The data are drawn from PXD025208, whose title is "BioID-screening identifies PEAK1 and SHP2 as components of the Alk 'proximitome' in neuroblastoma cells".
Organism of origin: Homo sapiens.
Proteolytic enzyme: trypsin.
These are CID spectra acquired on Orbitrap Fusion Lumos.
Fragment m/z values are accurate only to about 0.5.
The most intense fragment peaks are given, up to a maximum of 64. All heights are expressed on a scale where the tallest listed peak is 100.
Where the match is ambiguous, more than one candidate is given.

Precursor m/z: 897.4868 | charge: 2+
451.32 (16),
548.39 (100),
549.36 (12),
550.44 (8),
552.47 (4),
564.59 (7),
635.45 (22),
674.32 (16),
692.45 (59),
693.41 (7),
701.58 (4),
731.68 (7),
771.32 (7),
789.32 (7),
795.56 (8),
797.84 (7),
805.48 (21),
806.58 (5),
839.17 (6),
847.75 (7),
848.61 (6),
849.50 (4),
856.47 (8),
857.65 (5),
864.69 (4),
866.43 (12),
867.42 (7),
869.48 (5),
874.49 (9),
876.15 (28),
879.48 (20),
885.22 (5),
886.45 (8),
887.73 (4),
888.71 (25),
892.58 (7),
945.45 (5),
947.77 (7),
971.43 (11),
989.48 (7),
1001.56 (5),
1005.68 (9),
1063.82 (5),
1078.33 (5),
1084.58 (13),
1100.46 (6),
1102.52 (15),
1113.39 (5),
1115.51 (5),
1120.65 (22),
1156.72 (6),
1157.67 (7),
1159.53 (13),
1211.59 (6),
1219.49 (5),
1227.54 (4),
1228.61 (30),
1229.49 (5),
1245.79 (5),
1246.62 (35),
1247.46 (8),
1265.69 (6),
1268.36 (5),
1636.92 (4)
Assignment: ISMQDVDLSLGSPK[TMTpro]
Assignment confidence: 0.99
PTMs: a TMTpro tag on K14 | Formula: C71[13C]7H133N17[15N]2O26S | Theoretical neutral mass: 1792.9565 Da | Mass error: +1.4 ppm | Matched intensity: 64% | Backbone bonds with an ion: 8 of 13 | Protein match: Neuroblast differentiation-associated protein AHNAK (AHNAK, Q09666) | Position in protein: 500-513 | Taxon: Homo sapiens | Measured neutral mass: 1792.959 Da
Fragment annotation: 451.32 is y1 | 548.39 is y2 | 549.36 is y2 iso1 | 635.45 is y3 | 674.32 is b6 | 692.45 is y4 | 693.41 is y4 iso1 | 771.32 is b7-18 | 789.32 is b7 | 805.48 is y5 | 806.58 is y5 iso1 | 874.49 is a8 or y6-18 | 888.71 is prec-18^2+ | 892.58 is y6 | 971.43 is b9-18 | 989.48 is b9 | 1005.68 is y7 | 1084.58 is b10-18 | 1102.52 is b10 | 1120.65 is y8 | 1159.53 is b11 | 1228.61 is b12-18 | 1246.62 is b12 | 1247.46 is b12 iso1